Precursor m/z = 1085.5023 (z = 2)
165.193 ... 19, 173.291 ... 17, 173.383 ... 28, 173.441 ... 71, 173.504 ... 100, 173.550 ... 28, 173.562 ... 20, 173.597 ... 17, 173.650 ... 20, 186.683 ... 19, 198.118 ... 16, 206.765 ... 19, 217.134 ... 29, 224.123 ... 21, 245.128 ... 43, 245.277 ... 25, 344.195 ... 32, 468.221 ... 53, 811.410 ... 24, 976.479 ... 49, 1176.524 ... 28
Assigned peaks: [(976.479, "b8"), (1176.524, "y10-18")]
Best hit: NTENFLKEC(cm)GEKLSQEDK
Certainty: 60%

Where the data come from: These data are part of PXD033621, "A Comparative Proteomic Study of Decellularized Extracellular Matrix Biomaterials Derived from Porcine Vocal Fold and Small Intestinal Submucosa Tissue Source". Taxon: Sus scrofa. Sample details: material: vocal fold; treatment: decellularized. Protease for the digest: trypsin. Run on Orbitrap Fusion.